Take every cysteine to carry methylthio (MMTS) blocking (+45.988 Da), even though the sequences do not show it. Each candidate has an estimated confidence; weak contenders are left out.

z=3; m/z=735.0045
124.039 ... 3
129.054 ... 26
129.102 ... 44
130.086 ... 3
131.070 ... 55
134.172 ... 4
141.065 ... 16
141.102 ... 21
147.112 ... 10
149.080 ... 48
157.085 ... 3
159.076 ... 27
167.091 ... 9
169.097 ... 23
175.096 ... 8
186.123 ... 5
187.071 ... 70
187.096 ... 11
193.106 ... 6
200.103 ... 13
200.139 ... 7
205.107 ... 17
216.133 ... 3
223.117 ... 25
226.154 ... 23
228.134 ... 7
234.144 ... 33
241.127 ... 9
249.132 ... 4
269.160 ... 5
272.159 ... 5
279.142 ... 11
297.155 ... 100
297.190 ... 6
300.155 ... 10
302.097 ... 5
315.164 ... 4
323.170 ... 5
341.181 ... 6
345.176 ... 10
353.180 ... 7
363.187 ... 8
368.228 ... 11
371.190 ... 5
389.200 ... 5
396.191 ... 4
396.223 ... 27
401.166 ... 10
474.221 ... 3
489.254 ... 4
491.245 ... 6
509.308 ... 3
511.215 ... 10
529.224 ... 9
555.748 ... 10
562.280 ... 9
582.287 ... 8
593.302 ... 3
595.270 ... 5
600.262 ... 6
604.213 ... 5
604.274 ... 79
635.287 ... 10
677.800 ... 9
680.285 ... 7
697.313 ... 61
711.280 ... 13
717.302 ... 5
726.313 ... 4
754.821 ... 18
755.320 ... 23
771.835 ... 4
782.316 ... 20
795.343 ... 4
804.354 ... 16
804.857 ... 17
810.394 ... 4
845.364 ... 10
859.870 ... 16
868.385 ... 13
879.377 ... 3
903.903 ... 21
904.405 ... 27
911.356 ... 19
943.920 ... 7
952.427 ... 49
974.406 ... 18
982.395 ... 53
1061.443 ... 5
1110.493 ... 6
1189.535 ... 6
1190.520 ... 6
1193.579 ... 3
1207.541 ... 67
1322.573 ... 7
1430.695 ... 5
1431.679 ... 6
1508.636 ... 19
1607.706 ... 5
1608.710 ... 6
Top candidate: GEIPAQVGEDPKAEACAQESK
Conf.: 99%
Modifications: only the fixed ones; Formula: C90H147N25O35S2; Precursor error: -0.7 ppm; Cleavages seen: 19 of 20; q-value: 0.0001; Precursor neutral mass: 2201.992 Da; Residues whose order the peaks leave open: G1-E2
Assignments:
- int. PAQ, 297.155
- y11^2+, 604.274
- b2, 187.071
- y11, 1207.541
- y9, 982.395
- y18^2+, 952.427
- y1-18, 129.102
- y2, 234.144
- int. PAQV, 396.223
- y17^2+ iso1, 904.405
- a2, 159.076
- int. PK, 226.154
- y14^2+ iso1, 755.320
- int. PA, 169.097
- y17^2+, 903.903
- int. PA-28, 141.102
- y7, 782.316
- y8, 911.356
- y14, 1508.636
- y14^2+, 754.821
- y15^2+ iso1, 804.857
- y15^2+, 804.354
- y16-17^2+, 859.870
- y6, 711.280
- int. AQ, 200.103
- y16^2+, 868.385
- y1, 147.112
- b3, 300.155
- y10^2+, 555.748
- y3-18, 345.176
- int. VGED, 401.166
- y18^3+, 635.287
- y5, 562.280
- y3, 363.187
- int. PAQVGE, 582.287
- int. KA, 200.139
- int. QV, 228.134
- y18-17^2+, 943.920
- y12, 1322.573
- y11-17, 1190.520
- y15 iso1, 1608.710
- int. PKA, 297.190
- int. DPK, 341.181
- y10, 1110.493
- y4, 491.245
- y11-18, 1189.535
- y13-18^2+, 717.302
- y15, 1607.706
- int. GED, 302.097
- y11-18^2+, 595.270
- a3, 272.159
- y15-18^2+, 795.343
- y13^2+, 726.313
- y4-17, 474.221
- y1-17, 130.086
- y2-18, 216.133

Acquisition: Organism: Marchantia polymorpha. For digestion, trypsin was used. Note that the data were acquired on Orbitrap Exploris 480 with HCD fragmentation.